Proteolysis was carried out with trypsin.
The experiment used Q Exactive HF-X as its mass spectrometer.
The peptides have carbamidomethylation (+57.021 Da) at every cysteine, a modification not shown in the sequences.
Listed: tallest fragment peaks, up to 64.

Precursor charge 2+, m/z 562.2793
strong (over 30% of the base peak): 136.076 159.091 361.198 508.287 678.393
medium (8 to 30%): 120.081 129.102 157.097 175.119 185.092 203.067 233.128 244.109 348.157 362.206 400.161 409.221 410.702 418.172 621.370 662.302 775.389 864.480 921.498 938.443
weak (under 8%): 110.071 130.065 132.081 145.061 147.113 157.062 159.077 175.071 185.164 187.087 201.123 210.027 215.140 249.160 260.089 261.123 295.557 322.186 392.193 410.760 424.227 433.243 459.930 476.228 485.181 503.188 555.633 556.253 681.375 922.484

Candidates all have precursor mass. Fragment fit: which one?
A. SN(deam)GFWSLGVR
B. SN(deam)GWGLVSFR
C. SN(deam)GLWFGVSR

Answer: B

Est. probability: 98%
Ion assignments: 120.081 imm. F | 159.091 imm. W | 175.071 a2 | 175.119 y1 | 203.067 b2 | 244.109 int. GW | 260.089 b3 | 322.186 y2 | 392.193 y3-17 | 409.221 y3 | 424.227 y7-17^2 | 485.181 b5-18 | 503.188 b5 | 508.287 y4 | 621.370 y5 | 678.393 y6 | 864.480 y7 | 921.498 y8